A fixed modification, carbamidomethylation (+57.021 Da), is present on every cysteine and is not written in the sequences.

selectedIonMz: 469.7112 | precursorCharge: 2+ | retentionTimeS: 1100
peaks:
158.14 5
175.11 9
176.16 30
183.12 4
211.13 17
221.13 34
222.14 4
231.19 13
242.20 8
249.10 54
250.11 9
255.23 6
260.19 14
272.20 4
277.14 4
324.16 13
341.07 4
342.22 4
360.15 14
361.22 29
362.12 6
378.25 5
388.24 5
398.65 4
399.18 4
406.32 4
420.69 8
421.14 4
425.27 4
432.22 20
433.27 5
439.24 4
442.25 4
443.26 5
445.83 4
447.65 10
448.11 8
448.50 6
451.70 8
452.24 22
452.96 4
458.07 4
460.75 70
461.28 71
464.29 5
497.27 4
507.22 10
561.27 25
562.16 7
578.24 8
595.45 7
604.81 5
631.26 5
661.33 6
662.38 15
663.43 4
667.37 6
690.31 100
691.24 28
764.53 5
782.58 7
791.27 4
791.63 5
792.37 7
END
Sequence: FTEEAGER
How sure: 99%
Modifications: none
Explained intensity: 54%
Bonds covered: 6 of 7
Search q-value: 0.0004
Protein: isoleucine--tRNA ligase (AB1Y20_015614, A0AB34JXM8)
Location: 406-413
Species: Prymnesium parvum
Peak identities: y1 at 175.11 | y3 at 361.22 | y4 at 432.22 | y5 at 561.27 | y6 at 690.31 | y7 at 791.27 | b2 at 249.10 | b3 at 378.25 | b4 at 507.22 | b5 at 578.24 | y1-NH3 at 158.14 | b2-H2O at 231.19 | b3-H2O at 360.15 | a2 at 221.13 | precursor-H2O 2+ at 460.75 | y3 iso1 at 362.12 | y4 iso1 at 433.27 | y5 iso1 at 562.16 | y6 iso1 at 691.24

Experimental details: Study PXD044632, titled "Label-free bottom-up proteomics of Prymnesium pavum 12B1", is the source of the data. This sample is of Prymnesium parvum origin. Proteolysis: trypsin. Recorded with CID fragmentation (instrument: Orbitrap Fusion). The fragment scans are low resolution (about ±0.5 m/z).